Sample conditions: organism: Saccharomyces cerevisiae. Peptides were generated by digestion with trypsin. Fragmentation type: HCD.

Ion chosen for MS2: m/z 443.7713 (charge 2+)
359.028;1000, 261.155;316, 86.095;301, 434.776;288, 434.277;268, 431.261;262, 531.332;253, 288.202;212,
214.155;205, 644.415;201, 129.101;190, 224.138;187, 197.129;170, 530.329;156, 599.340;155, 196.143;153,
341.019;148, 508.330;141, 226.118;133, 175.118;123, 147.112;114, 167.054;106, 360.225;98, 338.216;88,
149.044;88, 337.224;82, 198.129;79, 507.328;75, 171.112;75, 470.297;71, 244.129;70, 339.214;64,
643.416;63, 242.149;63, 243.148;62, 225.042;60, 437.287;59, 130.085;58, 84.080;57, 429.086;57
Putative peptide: KDLIELR (0.50); alternatively KDIIELR (0.50)
The I/L forms fit the peaks equally well.
Measured neutral mass: 885.528 Da
Peaks accounted for for the leading candidate: 84.08 immonium K-NH3; 86.10 immonium L/I; 175.12 y1; 226.12 b2-H2O; 244.13 b2; 288.20 y2; 470.30 b4; 530.33 y4; 599.34 b5; 643.42 y5